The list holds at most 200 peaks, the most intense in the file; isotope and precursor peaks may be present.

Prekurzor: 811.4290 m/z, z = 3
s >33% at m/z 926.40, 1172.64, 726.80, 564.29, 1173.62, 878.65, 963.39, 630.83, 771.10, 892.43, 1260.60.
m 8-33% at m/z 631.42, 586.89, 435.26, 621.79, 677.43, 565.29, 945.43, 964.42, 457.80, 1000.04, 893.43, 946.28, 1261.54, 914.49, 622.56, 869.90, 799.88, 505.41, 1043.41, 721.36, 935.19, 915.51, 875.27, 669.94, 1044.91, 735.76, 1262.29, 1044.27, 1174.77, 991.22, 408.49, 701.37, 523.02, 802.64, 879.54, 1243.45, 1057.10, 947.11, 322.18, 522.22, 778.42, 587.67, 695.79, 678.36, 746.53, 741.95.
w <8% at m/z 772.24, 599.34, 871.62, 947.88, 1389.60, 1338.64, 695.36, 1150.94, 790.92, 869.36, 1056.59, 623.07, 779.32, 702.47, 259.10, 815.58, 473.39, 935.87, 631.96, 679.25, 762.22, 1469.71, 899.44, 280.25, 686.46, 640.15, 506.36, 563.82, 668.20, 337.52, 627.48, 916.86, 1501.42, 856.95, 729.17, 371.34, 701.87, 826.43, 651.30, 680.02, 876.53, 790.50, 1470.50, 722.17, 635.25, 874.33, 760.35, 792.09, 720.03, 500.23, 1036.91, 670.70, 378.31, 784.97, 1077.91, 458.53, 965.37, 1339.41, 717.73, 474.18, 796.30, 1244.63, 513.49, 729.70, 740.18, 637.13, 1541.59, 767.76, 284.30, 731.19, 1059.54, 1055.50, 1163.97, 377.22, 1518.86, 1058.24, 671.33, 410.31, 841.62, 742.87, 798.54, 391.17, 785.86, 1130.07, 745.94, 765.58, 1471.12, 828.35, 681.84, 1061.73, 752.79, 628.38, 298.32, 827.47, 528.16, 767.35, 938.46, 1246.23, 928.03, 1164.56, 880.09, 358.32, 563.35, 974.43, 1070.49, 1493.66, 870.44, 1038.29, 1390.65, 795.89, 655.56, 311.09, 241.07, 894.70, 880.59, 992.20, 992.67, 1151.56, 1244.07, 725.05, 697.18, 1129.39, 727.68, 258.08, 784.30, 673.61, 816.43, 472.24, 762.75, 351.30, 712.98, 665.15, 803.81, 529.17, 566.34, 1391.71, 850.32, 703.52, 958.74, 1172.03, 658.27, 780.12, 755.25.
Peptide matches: {"[TMT6plex]-FQPVNVEEPSIANTIEIM[Oxidation]R": "firm"}
Modified residues: a TMT 6/10/11-plex tag on the N-terminus and oxidation on M18
Molecular formula: C104[13C]4H175N26[15N]O34S
Precursor error: +1.3 ppm
Bond coverage: 13 of 18
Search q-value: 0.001
Residues whose order the peaks leave open: P3-V4, N5-V6, P9-I11, M18-R19
Peak assignments: y2 322.18 | b1 377.22 | y3 435.26 | b6^2 457.80 | b2 505.41 | b2 13C 506.36 | y4 564.29 | y4 13C 565.29 | b8^2 586.89 | y11-18^2 621.79 | y11^2 630.83 | b10-18^2 669.94 | y5 677.43 | y5 13C 678.36 | y12^2 695.79 | b4 701.37 | b11^2 735.76 | b12^2 771.10 | y6 778.42 | y6 13C 779.32 | b14^2 878.65 | y7 892.43 | y7 13C 893.43 | b6 914.49 | b15^2 935.19 | y8-18 945.43 | y8 963.39 | b8 1172.64 | b8 13C 1173.62 | y11 1260.60 | y11 13C 1261.54 | b11 1469.71

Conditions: Source species: Paulinella chromatophora. Spatial proteomics (LOPIT-DC) of the amoeba Paulinella chromatophora to map protein localisation, including the recently acquired photosynthetic chromatophore organelle. Four independent cultures were lysed and fractionated by differential ultracentrifugation into 10 fractions plus whole cell lysate, which were TMT-labelled and pooled per replicate. The sample: material: cells; channels: 10 differential centrifugation fractions plus whole cell lysate. For digestion, trypsin was used. The measurements used Orbitrap Fusion Lumos as the mass spectrometer and CID for fragmentation. Fragments were measured at unit resolution, so match them within 0.5 m/z.